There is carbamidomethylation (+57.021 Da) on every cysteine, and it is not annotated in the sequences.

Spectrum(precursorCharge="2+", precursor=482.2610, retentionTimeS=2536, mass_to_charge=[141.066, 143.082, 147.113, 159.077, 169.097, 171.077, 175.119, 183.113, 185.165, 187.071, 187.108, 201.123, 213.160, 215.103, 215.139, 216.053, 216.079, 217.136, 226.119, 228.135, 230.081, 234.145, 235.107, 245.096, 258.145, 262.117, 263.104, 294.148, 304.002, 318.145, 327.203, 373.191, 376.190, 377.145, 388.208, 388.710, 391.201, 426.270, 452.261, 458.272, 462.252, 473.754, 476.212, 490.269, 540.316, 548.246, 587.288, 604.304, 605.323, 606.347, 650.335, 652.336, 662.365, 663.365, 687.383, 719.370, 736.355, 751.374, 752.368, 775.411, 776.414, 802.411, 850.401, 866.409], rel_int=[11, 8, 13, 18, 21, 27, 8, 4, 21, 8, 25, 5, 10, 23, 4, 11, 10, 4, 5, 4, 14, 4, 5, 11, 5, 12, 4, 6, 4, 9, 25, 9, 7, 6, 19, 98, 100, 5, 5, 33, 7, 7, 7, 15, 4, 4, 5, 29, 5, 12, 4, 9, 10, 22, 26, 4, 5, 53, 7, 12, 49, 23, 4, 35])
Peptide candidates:
#1 VIFPTGDSK: 0.95
Modifications: none | Chemical formula: C44H70N10O14 | Calculated monoisotopic mass: 962.5073 Da | Precursor error: +0.2 ppm | Share of listed intensity explained: 15% | Cleavages seen: 4 of 8 | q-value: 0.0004 | Protein match: DNA-directed RNA polymerase II subunit RPB1 (POLR2A, G3MZY8) | Protein positions: 968-976 | Protein's organism: Bos taurus | Observed mass: 962.507 Da | Order taken from the database: V1-I2, P4-D7
What each peak is: 147.113 y1; 234.145 y2; 604.304 y6; 751.374 y7; 376.190 y7 2+; 213.160 b2; 540.316 b5-H2O; 185.165 a2; 473.754 parent-NH3 2+

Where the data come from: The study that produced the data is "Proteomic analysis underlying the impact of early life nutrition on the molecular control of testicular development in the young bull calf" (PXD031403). Derived from Bos taurus. Cleavage enzyme: trypsin. Note that the data were acquired on Q Exactive with HCD fragmentation.